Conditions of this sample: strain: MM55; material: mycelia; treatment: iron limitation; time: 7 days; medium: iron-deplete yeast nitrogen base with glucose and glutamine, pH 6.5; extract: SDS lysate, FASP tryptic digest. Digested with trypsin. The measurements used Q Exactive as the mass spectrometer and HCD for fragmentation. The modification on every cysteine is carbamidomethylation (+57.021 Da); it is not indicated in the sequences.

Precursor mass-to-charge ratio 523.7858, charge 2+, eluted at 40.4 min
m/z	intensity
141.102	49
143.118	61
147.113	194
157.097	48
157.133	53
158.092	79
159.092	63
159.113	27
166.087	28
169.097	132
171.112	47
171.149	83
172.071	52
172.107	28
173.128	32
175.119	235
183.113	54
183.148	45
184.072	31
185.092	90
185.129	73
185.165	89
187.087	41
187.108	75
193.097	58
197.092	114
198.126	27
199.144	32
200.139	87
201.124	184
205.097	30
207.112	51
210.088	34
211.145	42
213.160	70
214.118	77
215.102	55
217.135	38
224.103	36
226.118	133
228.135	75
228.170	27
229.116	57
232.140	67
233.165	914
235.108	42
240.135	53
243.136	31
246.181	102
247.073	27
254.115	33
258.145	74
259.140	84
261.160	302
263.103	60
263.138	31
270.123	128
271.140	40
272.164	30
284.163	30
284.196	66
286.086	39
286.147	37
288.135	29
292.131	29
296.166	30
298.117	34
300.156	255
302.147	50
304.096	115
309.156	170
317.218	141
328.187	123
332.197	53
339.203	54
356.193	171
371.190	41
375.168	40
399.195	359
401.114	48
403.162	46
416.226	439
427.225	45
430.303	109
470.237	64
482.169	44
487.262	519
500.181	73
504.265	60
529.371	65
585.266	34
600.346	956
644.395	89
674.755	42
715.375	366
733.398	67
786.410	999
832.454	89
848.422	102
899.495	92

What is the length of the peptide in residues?
The peptide is 10 residues long.

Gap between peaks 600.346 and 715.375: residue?
Between the peaks lies a gap of 115.029, matching aspartate (D), for which the residue mass is 115.027.

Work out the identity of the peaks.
{"y1+": 175.119, "y2+": 232.140, "y4+": 416.226, "y5+": 487.262, "y6+": 600.346, "y7+": 715.375, "y8+": 786.410, "y9+": 899.495, "b2+": 261.160, "b3+": 332.197, "y1-NH3+": 158.092, "y3-NH3+": 302.147, "y4-NH3+": 399.195, "y5-NH3+": 470.237, "a2+": 233.165, "internal-AP-CO": 141.102, "internal-PS-CO": 157.097, "internal-LA-CO": 157.133, "internal-AP": 169.097, "internal-PS": 185.092, "internal-LA": 185.129, "internal-DL-CO": 201.124, "internal-DL": 229.116, "internal-LAD": 300.156, "internal-ADLA": 371.190}

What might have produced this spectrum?
FLADLAPSGR [99%]

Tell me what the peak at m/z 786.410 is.
m/z 786.410 represents y8+, namely the last 8 residues (ADLAPSGR), charge 1+.